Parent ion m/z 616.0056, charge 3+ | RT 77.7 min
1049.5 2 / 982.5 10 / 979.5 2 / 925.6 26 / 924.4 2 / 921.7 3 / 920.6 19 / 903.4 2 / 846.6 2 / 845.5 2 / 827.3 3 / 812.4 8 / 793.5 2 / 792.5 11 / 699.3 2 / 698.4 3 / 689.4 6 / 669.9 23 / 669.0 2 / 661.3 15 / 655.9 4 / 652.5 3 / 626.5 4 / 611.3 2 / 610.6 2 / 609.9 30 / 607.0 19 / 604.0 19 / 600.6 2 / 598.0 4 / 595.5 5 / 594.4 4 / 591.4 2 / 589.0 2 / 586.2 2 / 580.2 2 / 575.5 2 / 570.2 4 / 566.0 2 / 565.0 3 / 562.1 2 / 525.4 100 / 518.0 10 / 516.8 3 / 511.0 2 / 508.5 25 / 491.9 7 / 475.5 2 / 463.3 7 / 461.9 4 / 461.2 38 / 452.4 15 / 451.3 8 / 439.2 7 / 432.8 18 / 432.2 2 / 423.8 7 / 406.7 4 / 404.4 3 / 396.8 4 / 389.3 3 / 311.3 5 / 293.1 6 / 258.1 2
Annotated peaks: 451.3 (y1 +K[+304.2071]); 508.5 (y2 +G); 595.5 (y3 +S); 652.5 (y4 +G); 432.8 (y6++ +PN[+0.9840]); 461.2 (y7++ +G); 518.0 (y8++ +I); 452.4 (b1 +[+304.2071]-F); 812.4 (b4 +SC[+57.0215]I); 925.6 (b5 +I); 982.5 (b6 +G); 491.9 (b6++); 598.0 (b8++ +PN[+0.9840]); 626.5 (b9++ +G); 669.9 (b10++ +S); 661.3 (b10-H2O++ or b10-NH3++)
Peptide call: [+304.2071]-FSC[+57.0215]IIGPN[+0.9840]GSGK[+304.2071]
Confidence: fairly confident
Alternative assignments: none
PTMs: a TMTpro tag on the N-terminus, carbamidomethylation on C3, deamidation on N8 and a TMTpro tag on K12
Precursor mass error: -0.1 ppm
Matched intensity: 40%
Bonds covered: 8 of 11
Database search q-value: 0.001
Protein match: Structural maintenance of chromosomes protein 4 (SMC4, Q9NTJ3)
Position in protein: 108-119
Measured neutral mass: 1844.995 Da
Order not fixed by the main ion series: S2-I4, P7-N8

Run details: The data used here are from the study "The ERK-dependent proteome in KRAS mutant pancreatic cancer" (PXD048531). Origin (species): Homo sapiens. The study maps ERK-dependent protein and phosphosite changes in KRAS mutant pancreatic cancer cell lines treated with the selective ERK1/2 inhibitor SCH772984 or DMSO for 1 and 24 h. Each cell line forms one TMTpro 16-plex set (quadruplicates per condition and time), fractionated by high-pH reversed phase and analysed for global proteome and Fe-NTA/TiO2-enriched phosphoproteome. Recorded for this sample: material: cultured cells; health: pancreatic ductal adenocarcinoma (KRAS mutant); extract: total peptides (global proteome); multiplexed conditions: SCH772984 1 uM vs vehicle (DMSO), 1 h and 24 h; fraction: 16. The digestion used trypsin. Spectra from Orbitrap Fusion Lumos, fragmentation method CID. Low-resolution MS/MS; allow 0.5 m/z on fragment masses.